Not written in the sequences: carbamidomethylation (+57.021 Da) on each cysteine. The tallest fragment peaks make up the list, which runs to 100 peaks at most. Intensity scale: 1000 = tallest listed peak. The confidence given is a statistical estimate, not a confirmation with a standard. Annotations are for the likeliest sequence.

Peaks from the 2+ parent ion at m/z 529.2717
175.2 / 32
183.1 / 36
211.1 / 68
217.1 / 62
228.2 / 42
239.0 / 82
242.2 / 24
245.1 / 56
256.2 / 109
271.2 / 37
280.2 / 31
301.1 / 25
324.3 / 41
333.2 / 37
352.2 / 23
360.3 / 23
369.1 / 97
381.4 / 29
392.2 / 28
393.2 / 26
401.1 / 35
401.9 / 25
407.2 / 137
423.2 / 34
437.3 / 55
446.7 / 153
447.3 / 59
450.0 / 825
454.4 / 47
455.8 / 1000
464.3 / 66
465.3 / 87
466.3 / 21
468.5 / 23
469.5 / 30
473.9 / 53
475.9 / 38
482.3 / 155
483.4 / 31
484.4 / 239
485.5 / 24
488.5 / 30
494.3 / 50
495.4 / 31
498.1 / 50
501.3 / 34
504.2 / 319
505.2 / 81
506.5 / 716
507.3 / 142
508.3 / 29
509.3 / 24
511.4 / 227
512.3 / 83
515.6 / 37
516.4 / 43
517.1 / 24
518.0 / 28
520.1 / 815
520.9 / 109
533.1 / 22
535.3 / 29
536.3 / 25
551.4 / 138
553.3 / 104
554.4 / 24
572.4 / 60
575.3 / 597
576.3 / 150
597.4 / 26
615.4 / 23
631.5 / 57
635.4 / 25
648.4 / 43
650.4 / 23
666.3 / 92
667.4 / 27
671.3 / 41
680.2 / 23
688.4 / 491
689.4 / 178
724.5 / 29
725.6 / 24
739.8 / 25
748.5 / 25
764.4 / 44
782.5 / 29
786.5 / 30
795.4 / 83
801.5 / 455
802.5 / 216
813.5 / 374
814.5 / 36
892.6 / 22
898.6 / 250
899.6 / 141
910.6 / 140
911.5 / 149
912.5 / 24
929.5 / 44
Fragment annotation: 245.1: b2, 455.8: y7^2+, 507.3: b4, 508.3: b4 isotope, 520.1: parent-18^2+, 551.4: y4, 635.4: b5, 648.4: y5-18, 666.3: y5, 667.4: y5 isotope, 782.5: b6, 795.4: y6-18, 813.5: y6, 814.5: y6 isotope, 892.6: y7-18, 910.6: y7, 911.5: b7, 912.5: b7 isotope
Best candidate: FPFDKFEK [firm]
PTMs: none
Elemental formula: C53H72N10O13
Theoretical neutral mass: 1056.5280 Da
Precursor error: +0.8 ppm
Matched intensity: 29%
Backbone bonds with an ion: 7 of 7
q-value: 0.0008
Protein's organism: Staphylococcus aureus
Measured neutral mass: 1056.529 Da

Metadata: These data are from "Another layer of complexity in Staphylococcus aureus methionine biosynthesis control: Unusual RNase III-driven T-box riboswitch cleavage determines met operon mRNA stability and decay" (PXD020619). This sample is of Staphylococcus aureus subsp. aureus str. Newman origin. Recorded for this sample: strain: Newman; material: cells; medium: chemically defined medium without methionine; treatment: methionine addition after methionine deprivation; dose: 10 mM methionine; time: 240 min after methionine addition; method: Orbitrap Elite, label-free. Cleaved with trypsin. Fragmentation by CID. Fragment tolerance: 0.5 m/z.